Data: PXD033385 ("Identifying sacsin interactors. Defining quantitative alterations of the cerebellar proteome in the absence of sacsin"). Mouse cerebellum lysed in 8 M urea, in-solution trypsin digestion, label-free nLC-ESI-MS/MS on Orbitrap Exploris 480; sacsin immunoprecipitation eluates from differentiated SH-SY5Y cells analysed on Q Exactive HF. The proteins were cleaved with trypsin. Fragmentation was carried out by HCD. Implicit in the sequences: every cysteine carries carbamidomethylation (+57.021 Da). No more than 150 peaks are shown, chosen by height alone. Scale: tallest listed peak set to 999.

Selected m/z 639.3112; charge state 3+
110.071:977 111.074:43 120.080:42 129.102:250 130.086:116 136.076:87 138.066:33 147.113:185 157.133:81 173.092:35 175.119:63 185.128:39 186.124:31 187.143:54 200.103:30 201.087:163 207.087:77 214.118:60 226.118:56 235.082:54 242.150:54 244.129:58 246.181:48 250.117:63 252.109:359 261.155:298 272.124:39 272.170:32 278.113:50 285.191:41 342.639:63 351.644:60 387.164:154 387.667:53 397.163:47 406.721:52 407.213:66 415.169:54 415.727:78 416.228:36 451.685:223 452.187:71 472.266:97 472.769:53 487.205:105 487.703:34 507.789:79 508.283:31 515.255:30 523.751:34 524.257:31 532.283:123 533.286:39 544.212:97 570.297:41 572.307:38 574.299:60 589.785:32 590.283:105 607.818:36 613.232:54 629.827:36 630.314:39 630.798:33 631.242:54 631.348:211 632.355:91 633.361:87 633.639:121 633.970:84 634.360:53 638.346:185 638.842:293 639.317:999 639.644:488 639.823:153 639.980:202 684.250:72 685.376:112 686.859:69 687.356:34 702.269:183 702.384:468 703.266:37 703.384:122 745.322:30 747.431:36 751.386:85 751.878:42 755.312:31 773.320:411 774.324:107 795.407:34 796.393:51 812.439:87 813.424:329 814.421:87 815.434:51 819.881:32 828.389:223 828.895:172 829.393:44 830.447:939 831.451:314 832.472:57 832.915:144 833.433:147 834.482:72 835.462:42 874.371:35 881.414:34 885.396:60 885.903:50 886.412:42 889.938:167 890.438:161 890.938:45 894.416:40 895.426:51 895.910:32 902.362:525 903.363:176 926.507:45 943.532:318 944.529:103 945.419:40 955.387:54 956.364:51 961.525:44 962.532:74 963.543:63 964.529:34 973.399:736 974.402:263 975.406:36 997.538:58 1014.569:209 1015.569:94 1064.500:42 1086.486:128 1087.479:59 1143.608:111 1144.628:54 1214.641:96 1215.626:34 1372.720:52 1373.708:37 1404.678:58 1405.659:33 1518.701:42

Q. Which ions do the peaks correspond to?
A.
ion	m/z
Imm-H	110.071
Imm-H iso1	111.074
y1-H2O	129.102
y1-NH3	130.086
Imm-Y	136.076
y1	147.113
AI-CO internal	157.133
AE-CO internal	173.092
AI internal	185.128
QA internal	200.103
AE internal	201.087
b2-NH3	235.082
IQ internal	242.150
y2-NH3	244.129
NY-CO internal	250.117
b2	252.109
y2	261.155
AAE internal	272.124
NY internal	278.113
b6-H2O 2+	342.639
b6 2+	351.644
b7 2+	387.164
b7 2+ iso1	387.667
b3-H2O	397.163
y7-H2O 2+	406.721
y7-NH3 2+	407.213
b3	415.169
y7 2+	415.727
y7 2+ iso1	416.228
b8 2+	451.685
b8 2+ iso1	452.187
y8 2+	472.266
y8 2+ iso1	472.769
b9 2+	487.205
b9 2+ iso1	487.703
y9 2+	507.789
y4-NH3	515.255
y4	532.283
y4 iso1	533.286
b4	544.212
y10 2+	572.307
y11 2+	607.818
b5-H2O	613.232
b5	631.242
y5	631.348
y5 iso1	632.355
parent-NH3 3+	633.639
parent-NH3 3+ iso1	633.970
parent 3+	639.317
y13 2+	686.859
y13 2+ iso1	687.356
y6	702.384
y6 iso1	703.384
a7	745.322
y14 2+	751.386
b7-H2O	755.312
b7	773.320
b7 iso1	774.324
y7-H2O	812.439
y7-NH3	813.424
y7-NH3 iso1	814.421
b15-NH3 2+	819.881
b15 2+	828.389
b15 2+ iso1	828.895
b15 2+ iso2	829.393
y7	830.447
y7 iso1	831.451
y15 2+	832.915
a8	874.371
y16-NH3 2+	881.414
y16 2+	889.938
y16 2+ iso1	890.438
y16 2+ iso2	890.938
b8	902.362
b8 iso1	903.363
y8-NH3	926.507
y8	943.532
y8 iso1	944.529
b9-H2O	955.387
b9-NH3	956.364
b9	973.399
b9 iso1	974.402
b9 iso2	975.406
y9-NH3	997.538
y9	1014.569
y9 iso1	1015.569
b10	1086.486
y10	1143.608
y11	1214.641
y13	1372.720

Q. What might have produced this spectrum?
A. {"HNYESAAEAIQAVRDNK": "99%"}

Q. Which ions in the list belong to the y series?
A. y1, y2, y4, y5, y6, y7, y8, y9, y10, y11, y13, y14, y15 and y16.

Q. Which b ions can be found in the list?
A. b2, b3, b4, b5, b6, b7, b8, b9, b10 and b15.